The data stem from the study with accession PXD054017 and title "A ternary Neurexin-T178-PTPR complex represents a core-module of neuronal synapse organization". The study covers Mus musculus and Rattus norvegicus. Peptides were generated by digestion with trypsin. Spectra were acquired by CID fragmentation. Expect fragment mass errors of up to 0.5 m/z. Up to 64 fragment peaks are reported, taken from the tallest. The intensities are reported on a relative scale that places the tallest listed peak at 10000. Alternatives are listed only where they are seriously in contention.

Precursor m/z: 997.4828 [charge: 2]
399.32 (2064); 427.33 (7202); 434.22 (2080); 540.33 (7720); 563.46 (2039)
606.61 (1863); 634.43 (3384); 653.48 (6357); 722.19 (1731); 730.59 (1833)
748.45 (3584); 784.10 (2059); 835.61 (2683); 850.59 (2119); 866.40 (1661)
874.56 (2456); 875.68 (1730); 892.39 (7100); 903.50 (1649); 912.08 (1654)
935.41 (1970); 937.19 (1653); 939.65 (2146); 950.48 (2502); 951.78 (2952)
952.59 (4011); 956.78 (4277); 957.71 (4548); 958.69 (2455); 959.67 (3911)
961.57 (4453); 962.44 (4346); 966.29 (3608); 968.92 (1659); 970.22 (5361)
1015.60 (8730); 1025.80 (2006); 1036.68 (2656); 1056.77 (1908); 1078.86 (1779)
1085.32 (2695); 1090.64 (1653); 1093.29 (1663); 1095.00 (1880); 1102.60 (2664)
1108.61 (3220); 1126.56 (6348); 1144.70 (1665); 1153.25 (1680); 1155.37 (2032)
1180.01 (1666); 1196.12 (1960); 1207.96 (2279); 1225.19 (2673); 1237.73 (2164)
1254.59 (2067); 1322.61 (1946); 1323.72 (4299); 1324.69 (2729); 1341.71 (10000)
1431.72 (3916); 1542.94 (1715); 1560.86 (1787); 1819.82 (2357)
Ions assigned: 399.32 (a4), 427.33 (b4), 434.22 (y3), 540.33 (b5), 563.46 (y4), 634.43 (y5), 653.48 (b6), 748.45 (y6), 835.61 (y7), 850.59 (b8-H2O), 874.56 (y8-H2O), 875.68 (y8-H2O isotope), 892.39 (y8), 1015.60 (b9), 1102.60 (b10), 1126.56 (y10), 1254.59 (y11), 1341.71 (y12), 1431.72 (b14), 1560.86 (b15), 1819.82 (b17)
Rank 1: [+27.9949]-LGDLLISQFSGSNAEQMR
Conf.: 0.90
Competing matches: none in contention
Modified residues: formylation on the N-terminus
Formula: C84H136N24O30S
Calculated mass: 1992.9575 Da
Error: -3.2 ppm
Explained intensity: 45%
Bond coverage: 13 of 17
Residues the ladder does not order: L1-L4, Q16-M17